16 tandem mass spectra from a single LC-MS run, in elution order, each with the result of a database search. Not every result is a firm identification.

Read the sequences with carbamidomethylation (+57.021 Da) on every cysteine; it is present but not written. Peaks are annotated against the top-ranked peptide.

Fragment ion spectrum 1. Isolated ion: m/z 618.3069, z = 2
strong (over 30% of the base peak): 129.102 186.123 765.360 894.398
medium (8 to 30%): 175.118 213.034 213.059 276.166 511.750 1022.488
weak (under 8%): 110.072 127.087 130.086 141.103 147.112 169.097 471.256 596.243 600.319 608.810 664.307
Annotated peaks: 175.12 y1 +R; 276.17 y2 +T; 664.31 y5 +VCE; 765.36 y6 +T; 894.40 y7 +E; 1022.49 y8 +K; 511.75 y8(2+); 471.26 b4; 186.12 a2
Possible identities:
- NVKETVCETR [0.98]
Molecular formula: C49H86N16O19S
Cleavages seen: 6 of 9

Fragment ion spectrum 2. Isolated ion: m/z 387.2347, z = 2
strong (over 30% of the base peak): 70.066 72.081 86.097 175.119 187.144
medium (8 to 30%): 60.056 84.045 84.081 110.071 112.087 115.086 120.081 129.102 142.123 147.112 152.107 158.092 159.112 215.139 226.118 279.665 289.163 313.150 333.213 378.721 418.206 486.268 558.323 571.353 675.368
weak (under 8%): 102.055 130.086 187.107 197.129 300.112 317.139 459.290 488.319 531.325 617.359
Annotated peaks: 175.12 y1 +R; 531.33 y4 +KDL; 486.27 b5; 158.09 y1-NH3; 226.12 b3-NH3; 378.72 p-NH3(2+); 84.08 immonium K-NH3; 86.10 immonium L/I; 112.09 immonium R-NH3
Possible identities:
- KGGKDLR [0.50]

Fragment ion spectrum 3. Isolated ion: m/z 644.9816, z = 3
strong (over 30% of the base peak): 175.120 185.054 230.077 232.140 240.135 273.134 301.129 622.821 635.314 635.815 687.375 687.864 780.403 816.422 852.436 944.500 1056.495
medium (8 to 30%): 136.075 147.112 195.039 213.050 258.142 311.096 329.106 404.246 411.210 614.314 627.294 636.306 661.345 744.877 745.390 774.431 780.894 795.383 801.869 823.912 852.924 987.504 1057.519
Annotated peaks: nothing assigned
Possible identities: no peptide assigned

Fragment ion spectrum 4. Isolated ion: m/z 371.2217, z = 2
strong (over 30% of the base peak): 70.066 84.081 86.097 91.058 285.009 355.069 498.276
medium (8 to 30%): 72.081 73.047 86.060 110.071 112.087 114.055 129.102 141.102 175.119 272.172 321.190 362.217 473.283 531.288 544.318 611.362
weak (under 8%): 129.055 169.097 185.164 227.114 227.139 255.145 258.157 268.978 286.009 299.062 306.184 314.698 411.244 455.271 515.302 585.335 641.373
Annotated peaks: nothing assigned
Possible identities: not identified

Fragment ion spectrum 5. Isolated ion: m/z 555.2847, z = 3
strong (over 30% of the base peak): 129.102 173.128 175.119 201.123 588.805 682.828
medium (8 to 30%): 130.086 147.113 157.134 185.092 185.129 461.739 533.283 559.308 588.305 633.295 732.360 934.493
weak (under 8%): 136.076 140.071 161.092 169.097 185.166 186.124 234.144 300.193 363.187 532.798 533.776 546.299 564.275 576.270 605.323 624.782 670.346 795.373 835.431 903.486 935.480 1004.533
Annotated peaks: 175.12 y1 +R; 461.74 y9(2+); 576.27 y11(2+) +ND; 633.30 y12(2+) +N; 682.83 y13(2+) +V; 732.36 y14(2+) +V; 201.12 b2 +SL; 300.19 b3 +V; 624.78 y12-NH3(2+); 173.13 a2
Possible identities:
- SLVVNNDTSSSAASRR [0.90]
Molecular formula: C65H114N24O27
Cleavages seen: 6 of 15

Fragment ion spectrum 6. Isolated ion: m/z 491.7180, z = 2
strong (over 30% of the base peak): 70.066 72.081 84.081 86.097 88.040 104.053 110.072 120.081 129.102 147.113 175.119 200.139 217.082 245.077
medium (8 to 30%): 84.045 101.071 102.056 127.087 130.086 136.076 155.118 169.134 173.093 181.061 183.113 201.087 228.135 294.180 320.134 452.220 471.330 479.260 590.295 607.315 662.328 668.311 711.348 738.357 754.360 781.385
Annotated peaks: 147.11 y1 +K; 294.18 y2 +F; 479.26 y4 +GQ; 607.32 y5 +Q; 738.36 y6 +M; 245.08 b2 +DE; 129.10 y1-H2O; 130.09 y1-NH3; 590.30 y5-NH3; 88.04 a1; 217.08 a2; 84.05 immonium E-H2O; 84.08 immonium K-NH3; 101.07 immonium Q; 102.06 immonium E; 104.05 immonium M; 120.08 immonium F
Possible identities:
- DEMQGQFK [0.95]
Molecular formula: C41H63N11O15S
Cleavages seen: 5 of 7

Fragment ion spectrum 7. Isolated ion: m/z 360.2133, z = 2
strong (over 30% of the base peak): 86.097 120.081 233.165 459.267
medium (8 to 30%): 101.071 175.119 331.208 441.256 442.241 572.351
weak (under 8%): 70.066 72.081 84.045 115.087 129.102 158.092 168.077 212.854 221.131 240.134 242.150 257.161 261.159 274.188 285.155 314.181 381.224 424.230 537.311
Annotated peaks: 175.12 y1 +R; 274.19 y2 +V; 459.27 y5 +GGA; 572.35 y6 +L; 261.16 b2 +FL; 158.09 y1-NH3; 257.16 y2-NH3; 442.24 y5-NH3; 233.17 a2; 285.16 int GGAV; 72.08 immonium V; 86.10 immonium L/I; 120.08 immonium F
Possible identities:
- FLGGAVR [0.70]

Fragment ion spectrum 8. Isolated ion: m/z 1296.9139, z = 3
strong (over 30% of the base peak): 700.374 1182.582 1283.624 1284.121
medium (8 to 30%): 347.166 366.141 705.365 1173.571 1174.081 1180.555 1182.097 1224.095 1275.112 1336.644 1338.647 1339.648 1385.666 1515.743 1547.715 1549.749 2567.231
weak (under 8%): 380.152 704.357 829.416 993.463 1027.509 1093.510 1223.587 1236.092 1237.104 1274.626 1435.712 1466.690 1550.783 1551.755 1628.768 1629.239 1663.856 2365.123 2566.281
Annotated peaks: nothing assigned
Possible identities: unidentified

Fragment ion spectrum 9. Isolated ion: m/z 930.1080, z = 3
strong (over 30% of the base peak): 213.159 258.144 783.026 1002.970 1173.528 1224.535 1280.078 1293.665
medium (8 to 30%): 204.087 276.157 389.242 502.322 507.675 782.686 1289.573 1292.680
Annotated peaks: 276.16 y2 +EK; 389.24 y3 +I; 502.32 y4 +L; 1002.97 y16(2+); 1173.53 y19(2+) +PED; 213.16 b2 +LV; 258.14 y2-H2O; 1280.08 y21-NH3(2+)
Possible identities:
- LVETPEDQKTDEDRNEEEELIEK [0.90]
Molecular formula: C115H186N30O50
Cleavages seen: 6 of 22

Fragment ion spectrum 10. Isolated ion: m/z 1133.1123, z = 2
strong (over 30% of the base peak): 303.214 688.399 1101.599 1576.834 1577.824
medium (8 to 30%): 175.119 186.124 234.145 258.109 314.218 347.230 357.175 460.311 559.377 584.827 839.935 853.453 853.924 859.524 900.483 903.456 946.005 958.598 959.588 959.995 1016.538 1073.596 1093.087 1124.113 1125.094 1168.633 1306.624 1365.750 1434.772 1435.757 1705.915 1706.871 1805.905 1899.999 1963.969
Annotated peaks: nothing assigned
Possible identities: unknown
Some peaks fit a peptide that may have been co-isolated: STSVGKKPDQYDVGSGVVLLSK, charge 2, m/z 1132.61; its peaks: 234.15 y2; 347.23 y3; 460.31 y4; 559.38 y5; 688.40 b7; 859.52 y9; 900.48 b9; 958.60 y10; 1306.62 b12

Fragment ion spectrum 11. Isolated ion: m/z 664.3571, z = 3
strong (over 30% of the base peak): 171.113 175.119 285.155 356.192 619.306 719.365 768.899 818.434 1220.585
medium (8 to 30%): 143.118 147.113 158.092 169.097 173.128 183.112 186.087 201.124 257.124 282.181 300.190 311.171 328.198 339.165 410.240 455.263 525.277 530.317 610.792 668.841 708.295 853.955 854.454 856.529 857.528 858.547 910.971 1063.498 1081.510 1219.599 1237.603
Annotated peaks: nothing assigned
Possible identities: unassigned

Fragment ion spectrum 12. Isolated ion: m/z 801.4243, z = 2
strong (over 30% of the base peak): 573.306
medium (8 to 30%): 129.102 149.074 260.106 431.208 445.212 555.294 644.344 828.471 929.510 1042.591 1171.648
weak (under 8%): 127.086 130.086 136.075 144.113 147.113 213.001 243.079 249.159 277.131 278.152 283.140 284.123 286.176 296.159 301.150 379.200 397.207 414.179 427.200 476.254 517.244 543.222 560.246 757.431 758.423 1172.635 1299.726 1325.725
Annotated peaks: nothing assigned
Possible identities: unidentified

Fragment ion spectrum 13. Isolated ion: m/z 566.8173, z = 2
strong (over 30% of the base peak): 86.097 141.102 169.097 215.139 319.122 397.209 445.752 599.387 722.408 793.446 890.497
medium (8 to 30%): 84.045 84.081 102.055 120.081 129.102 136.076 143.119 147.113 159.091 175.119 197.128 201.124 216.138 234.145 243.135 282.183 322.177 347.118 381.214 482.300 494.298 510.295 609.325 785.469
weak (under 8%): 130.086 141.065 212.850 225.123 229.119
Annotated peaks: 147.11 y1 +K; 215.14 b2 +TI; 129.10 y1-H2O; 130.09 y1-NH3; 197.13 b2-H2O; 84.05 immonium E-H2O; 84.08 immonium K-NH3; 86.10 immonium L/I; 102.06 immonium E
Possible identities:
- TITPMSELLK [0.45]

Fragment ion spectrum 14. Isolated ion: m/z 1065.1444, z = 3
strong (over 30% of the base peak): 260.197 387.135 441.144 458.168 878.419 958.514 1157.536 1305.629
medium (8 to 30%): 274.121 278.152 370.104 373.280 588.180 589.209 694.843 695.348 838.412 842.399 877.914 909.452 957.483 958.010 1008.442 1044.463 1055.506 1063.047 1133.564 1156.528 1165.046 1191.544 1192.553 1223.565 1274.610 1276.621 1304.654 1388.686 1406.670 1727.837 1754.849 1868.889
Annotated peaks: nothing assigned
Possible identities: no confident match

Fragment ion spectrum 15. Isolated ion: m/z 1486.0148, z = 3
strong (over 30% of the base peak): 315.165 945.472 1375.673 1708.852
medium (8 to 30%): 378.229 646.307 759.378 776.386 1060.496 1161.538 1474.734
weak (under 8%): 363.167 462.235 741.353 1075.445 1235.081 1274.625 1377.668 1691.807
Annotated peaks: nothing assigned
Possible identities: no peptide assigned
Some peaks fit a peptide that may have been co-isolated: NSIFTNVAETADGGFFWEGLEDETDPHVTITDWLGNNWR, charge 3, m/z 1485.34; its peaks: 315.17 b3; 462.24 b4; 646.31 y5; 945.47 y7; 1060.50 y8; 1161.54 y9; 1274.63 y10; 1375.67 y11; 1708.85 y14

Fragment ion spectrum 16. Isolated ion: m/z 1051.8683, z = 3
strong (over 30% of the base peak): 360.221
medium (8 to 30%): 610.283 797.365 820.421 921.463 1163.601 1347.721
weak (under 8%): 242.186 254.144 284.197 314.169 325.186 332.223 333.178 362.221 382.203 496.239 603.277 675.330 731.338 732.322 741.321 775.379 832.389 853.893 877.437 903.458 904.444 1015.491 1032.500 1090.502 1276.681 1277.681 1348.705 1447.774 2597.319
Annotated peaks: nothing assigned
Possible identities: no confident match
Some peaks fit a peptide that may have been co-isolated: AELKCETSGNFENLLVALLETPINYDAK, charge 3, m/z 1051.53; its peaks: 314.17 b3; 333.18 y3; 496.24 y4; 610.28 y5; 731.34 b6; 820.42 y7; 832.39 b7; 921.46 y8; 1163.60 y10; 1276.68 y11; 1347.72 y12

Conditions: Origin (species): Dreissena polymorpha. Cleaved with trypsin. Measured on Q Exactive.